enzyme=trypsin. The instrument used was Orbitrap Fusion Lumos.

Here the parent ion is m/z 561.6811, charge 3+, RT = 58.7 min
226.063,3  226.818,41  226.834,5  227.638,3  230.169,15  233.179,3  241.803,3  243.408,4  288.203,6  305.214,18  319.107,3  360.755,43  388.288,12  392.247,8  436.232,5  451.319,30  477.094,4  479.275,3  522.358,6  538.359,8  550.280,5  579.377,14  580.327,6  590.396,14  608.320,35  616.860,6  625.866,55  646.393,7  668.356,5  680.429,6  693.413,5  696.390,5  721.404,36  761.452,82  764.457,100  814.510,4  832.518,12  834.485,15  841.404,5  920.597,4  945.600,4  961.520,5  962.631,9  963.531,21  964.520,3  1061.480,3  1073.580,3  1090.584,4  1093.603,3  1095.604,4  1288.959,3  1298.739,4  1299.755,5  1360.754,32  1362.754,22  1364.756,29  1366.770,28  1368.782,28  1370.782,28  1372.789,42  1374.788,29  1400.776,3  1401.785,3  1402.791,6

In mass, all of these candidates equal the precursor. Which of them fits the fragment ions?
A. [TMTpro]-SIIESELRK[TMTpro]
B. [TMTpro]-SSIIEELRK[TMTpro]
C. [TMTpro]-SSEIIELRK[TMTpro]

Candidate C, [TMTpro]-SSEIIELRK[TMTpro]. In terms of matched b and y ions, the counts are 7 for A, 8 for B and 12 for C.

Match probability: 99%
Matched peaks:
451.319 y1+
360.755 y3++
962.631 y5+
538.359 y6++
646.393 y8++
392.247 b1+
479.275 b2+
608.320 b3+
721.404 b4+
834.485 b5+
963.531 b6+
616.860 b8++
590.396 y2-NH3+
832.518 y4-NH3+
945.600 y5-NH3+
580.327 a3+
693.413 a4+
305.214 cleaved tag